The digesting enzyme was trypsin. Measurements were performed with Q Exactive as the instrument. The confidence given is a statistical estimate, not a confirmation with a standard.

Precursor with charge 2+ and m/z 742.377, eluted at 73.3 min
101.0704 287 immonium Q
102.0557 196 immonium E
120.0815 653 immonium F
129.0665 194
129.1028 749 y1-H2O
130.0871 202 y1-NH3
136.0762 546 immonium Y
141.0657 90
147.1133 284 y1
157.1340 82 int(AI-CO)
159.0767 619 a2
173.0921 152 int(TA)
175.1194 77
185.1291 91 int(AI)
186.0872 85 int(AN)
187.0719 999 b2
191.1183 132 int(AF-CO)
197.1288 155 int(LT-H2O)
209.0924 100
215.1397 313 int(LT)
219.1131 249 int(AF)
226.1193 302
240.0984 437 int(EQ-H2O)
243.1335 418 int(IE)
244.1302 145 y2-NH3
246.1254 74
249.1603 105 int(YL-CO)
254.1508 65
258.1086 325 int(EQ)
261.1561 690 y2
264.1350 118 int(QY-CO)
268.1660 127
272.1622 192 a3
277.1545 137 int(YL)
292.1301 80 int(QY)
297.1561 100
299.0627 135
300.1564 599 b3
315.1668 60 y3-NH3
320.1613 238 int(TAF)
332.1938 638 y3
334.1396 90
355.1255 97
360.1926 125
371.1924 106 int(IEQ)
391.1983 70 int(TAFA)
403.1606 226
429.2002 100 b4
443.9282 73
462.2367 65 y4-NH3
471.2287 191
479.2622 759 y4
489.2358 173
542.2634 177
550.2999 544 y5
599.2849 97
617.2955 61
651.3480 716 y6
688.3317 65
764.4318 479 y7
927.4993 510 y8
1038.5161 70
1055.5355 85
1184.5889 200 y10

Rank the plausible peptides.
1. DAIEQYLTAFANK	0.99

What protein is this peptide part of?
Lipoprotein (HMPREF9195_01508, A0AA87NQS1, Treponema medium), residues 99 to 111.

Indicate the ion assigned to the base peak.
m/z 187.0719: b2, the first 2 residues (DA), charge 1+.

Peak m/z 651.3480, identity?
m/z 651.3480 is labelled y6, which refers to the last 6 residues (TAFANK), charge 1+.

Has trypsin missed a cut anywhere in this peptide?
There are none.